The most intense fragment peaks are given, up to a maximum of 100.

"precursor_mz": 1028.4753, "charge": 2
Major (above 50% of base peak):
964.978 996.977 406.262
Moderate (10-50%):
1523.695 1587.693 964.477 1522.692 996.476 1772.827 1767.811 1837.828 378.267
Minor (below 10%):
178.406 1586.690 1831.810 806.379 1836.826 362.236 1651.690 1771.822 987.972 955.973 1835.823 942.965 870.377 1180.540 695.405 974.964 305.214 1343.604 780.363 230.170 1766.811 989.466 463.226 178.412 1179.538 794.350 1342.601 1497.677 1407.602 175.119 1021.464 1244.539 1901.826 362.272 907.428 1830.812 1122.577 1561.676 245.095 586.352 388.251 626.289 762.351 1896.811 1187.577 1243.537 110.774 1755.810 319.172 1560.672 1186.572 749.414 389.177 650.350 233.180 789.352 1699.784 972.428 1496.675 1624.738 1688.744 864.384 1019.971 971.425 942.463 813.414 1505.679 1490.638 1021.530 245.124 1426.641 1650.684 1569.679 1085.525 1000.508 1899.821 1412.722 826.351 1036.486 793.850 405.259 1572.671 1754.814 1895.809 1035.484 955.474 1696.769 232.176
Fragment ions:
y1 +R 175.119
y3 +GS 319.172
y5 +GS 463.226
y6 +Y 626.289
y8 +PM(+15.99) 870.377
y9 +T 971.425
y12 +GSQ 1243.537
y15 +PM(+15.99)Y 1650.684
b1 +(+304.21)-T 406.262
b3 +PM(+15.99) 650.350
b4 +Y 813.414
b7 +GSQ 1085.525
b8 +T 1186.572
y2-NH3 245.124
y4-NH3 389.177
y8-CH4SO 806.379
y9-CH4SO 907.428
y10-CH4SO 1035.484
y12-CH4SO 1179.538
y13-CH4SO 1342.601
y15-CH4SO 1586.690
b3-CH4SO 586.352
b4-CH4SO 749.414
b7-CH4SO 1021.530
b8-CH4SO 1122.577
a1 378.267
precursor-CH4SO^2 996.476
whole tag 305.214
y9 isotope 972.428
y10-CH4SO isotope 1036.486
b8 isotope 1187.577
y12 isotope 1244.539
y13-CH4SO isotope 1343.604
Sequence: (+304.21)-TPM(+15.99)YGSQTPM(+15.99)YGSGSR [high, 90%]
Molecular formula: C80[13C]7H135N21[15N]2O30S2
Precursor mass error: -0.1 ppm
Explained intensity: 24%
Backbone bonds with an ion: 9 of 15
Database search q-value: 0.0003
Measured neutral mass: 2054.936 Da
Residues the ladder does not order: P2-M3, G5-Q7, P9-M10, G12-S13, G14-S15

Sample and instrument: Sample organism: Homo sapiens. Recorded for this sample: strain: HCT116; material: cell lysate; extract: soluble fraction after 48-58 °C heat gradient; multiplexed treatments: water control, O-acetyl-ADP-ribose, ADP-ribose, nicotinamide, NAD, AMP (1 mM each). Peptides were produced with trypsin as the protease. Instrument: Orbitrap Fusion Lumos, HCD.